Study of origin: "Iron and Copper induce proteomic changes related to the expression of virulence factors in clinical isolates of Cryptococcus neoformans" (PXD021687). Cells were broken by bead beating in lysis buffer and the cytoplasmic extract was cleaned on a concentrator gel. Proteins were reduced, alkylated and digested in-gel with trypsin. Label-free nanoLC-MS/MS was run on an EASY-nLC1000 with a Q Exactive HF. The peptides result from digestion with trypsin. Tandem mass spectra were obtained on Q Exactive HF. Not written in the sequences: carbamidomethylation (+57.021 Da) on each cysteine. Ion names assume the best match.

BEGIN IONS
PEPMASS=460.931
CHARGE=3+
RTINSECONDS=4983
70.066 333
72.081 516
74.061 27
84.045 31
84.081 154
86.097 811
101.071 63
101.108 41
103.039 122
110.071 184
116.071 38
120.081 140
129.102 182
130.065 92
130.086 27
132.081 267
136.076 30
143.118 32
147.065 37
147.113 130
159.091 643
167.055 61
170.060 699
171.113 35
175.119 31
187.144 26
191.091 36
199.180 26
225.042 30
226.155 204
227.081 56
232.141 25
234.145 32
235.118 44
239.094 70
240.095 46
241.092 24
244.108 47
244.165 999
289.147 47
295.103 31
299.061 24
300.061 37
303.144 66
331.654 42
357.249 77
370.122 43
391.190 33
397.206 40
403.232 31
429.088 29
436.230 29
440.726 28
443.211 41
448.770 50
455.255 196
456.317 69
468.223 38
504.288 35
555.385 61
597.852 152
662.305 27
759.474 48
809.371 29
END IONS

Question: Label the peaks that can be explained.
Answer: 70.066 = immonium P | 72.081 = immonium V | 74.061 = y_1++ | 84.045 = immonium Q-NH3 | 84.081 = immonium K-NH3 | 86.097 = immonium L/I | 101.071 = immonium Q | 101.108 = immonium K | 110.071 = immonium H | 120.081 = immonium F | 129.102 = y_1-H2O | 130.086 = y_1-NH3 | 143.118 = int(GI-CO) | 147.113 = y_1 | 159.091 = immonium W | 171.113 = int(GI) | 226.155 = y_2-H2O | 244.108 = b_2 | 244.165 = y_2 | 303.144 = b_5-NH3++ | 331.654 = b_6-NH3++ | 357.249 = y_3 | 403.232 = int(GFVV) | 436.230 = int(GIQH) | 448.770 = y_8++ | 455.255 = prec-NH3+++ | 456.317 = y_4 | 468.223 = b_4-NH3 | 504.288 = y_9-NH3++ | 555.385 = y_5 | 597.852 = y_11++ | 662.305 = b_6-NH3 | 759.474 = y_7 | 809.371 = b_7-NH3

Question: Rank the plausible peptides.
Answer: {"WGIQHGFVVIPK": "very strong"}

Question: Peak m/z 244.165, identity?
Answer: The identity of the m/z 244.165 peak is y_2: the last 2 residues (PK), charge 1+.

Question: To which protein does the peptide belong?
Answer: Aldo-keto reductase (CNAG_07801, J9VRB4), residues 249 to 260.

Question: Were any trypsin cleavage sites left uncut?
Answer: There are none.